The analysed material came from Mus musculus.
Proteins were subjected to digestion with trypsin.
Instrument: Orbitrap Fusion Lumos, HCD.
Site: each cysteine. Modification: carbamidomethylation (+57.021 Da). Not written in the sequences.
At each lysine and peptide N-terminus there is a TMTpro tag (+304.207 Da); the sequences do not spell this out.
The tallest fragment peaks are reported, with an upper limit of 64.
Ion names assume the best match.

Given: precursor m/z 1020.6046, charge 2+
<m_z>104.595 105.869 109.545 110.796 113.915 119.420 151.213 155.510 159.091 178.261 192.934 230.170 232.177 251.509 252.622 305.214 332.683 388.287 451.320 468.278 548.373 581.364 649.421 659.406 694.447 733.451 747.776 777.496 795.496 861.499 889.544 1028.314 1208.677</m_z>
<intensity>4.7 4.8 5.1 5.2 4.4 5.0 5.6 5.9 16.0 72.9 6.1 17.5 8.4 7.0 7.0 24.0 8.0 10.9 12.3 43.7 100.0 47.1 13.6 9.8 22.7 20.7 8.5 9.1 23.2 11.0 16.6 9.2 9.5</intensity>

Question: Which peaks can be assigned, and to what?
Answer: 451.320: y1, 548.373: y2, 733.451: y4, 889.544: y6, 468.278: b1, 581.364: b2, 694.447: b3, 795.496: b4, 1208.677: b8, 659.406: y3-NH3, 305.214: cleaved tag

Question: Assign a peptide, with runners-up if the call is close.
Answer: YILTIENGVGQPK (prob. 99%)